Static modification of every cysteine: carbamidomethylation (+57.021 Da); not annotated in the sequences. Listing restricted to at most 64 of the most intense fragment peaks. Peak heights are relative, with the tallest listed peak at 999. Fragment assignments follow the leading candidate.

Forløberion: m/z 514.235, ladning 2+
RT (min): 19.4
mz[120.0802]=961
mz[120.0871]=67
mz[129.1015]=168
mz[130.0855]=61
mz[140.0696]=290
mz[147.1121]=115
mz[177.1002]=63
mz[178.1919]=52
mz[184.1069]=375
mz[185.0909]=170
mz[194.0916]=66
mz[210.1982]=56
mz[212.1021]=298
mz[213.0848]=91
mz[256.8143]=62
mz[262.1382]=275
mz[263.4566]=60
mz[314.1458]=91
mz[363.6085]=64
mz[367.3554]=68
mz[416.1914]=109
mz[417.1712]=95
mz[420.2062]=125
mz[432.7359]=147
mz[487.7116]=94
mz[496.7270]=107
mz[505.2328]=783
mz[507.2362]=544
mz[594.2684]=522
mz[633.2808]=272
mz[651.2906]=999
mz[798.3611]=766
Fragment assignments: F immonium = 120.0802, y1-H2O = 129.1015, y1-NH3 = 130.0855, y1 = 147.1121, b2-H2O = 212.1021, b2-NH3 = 213.0848, y2 = 262.1382, b4-H2O = 416.1914, b4-NH3 = 417.1712, y4 = 420.2062, p-H2O^2+ = 505.2328, y5 = 507.2362, y6 = 594.2684, y7-H2O = 633.2808, y7 = 651.2906, y8 = 798.3611
Shortlist: {"QTFGSSGTDK": "99%"}
Formula: C42H66N12O18
Calculated monoisotopic mass: 1026.4618 Da
Intensity explained: 77%
Bond coverage: 7 of 9
Order not fixed by the main ion series: Q1-T2, G7-T8

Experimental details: The sample is from Homo sapiens. Proteins were cut into peptides with trypsin. Precursor fragmentation: HCD.